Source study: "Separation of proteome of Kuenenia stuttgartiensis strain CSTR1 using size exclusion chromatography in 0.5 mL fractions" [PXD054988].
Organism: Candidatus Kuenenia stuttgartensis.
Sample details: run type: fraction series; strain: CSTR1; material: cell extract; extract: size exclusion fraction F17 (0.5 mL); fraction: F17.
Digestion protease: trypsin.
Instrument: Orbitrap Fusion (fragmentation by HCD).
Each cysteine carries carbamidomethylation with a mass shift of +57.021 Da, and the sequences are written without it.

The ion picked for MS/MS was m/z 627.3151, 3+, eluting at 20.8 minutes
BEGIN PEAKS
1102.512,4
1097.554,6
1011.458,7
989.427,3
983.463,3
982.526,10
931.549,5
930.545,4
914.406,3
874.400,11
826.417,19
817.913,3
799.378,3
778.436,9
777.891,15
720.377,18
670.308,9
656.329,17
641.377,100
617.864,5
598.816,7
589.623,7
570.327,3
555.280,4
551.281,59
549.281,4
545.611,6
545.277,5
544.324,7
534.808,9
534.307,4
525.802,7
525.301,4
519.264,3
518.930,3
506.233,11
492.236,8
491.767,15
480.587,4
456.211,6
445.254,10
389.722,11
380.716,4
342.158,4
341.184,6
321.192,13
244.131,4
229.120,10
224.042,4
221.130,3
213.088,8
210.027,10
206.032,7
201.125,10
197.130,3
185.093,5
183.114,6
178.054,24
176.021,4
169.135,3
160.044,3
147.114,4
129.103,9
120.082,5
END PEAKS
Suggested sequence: IDPDKDVDGFHPVNVGR
Est. probability: 99%
Modified residues: none
Error: +0.6 ppm
Bond coverage: 12 of 16
Protein match: Bifunctional protein FolD (folD, Q1Q648)
Protein positions: 114-130
Protein's organism: Kuenenia stuttgartiensis
Neutral mass: 1878.923 Da
Residues the ladder does not order: G9-F10, N14-R17
Peak identities: {"y4": 445.254, "y5": 544.324, "y6": 641.377, "y6 2+": 321.192, "y7": 778.436, "y7 2+": 389.722, "y9": 982.526, "y9 2+": 491.767, "y10": 1097.554, "y10 2+": 549.281, "y11 2+": 598.816, "y12 2+": 656.329, "y13 2+": 720.377, "y14 2+": 777.891, "y14 3+": 518.930, "y15 2+": 826.417, "y16 3+": 589.623, "b2": 229.120, "b10": 1102.512, "b5-H2O": 551.281, "a2": 201.125, "PV-CO internal": 169.135, "DP-CO internal": 185.093, "PV internal": 197.130, "DP internal": 213.088, "DK internal": 244.131, "PDK internal": 341.184, "GFH internal": 342.158, "DPDK internal": 456.211, "PDKDV internal": 555.280, "PDKDVD internal": 670.308, "imm(F)": 120.082, "y14 3+ 13C": 519.264}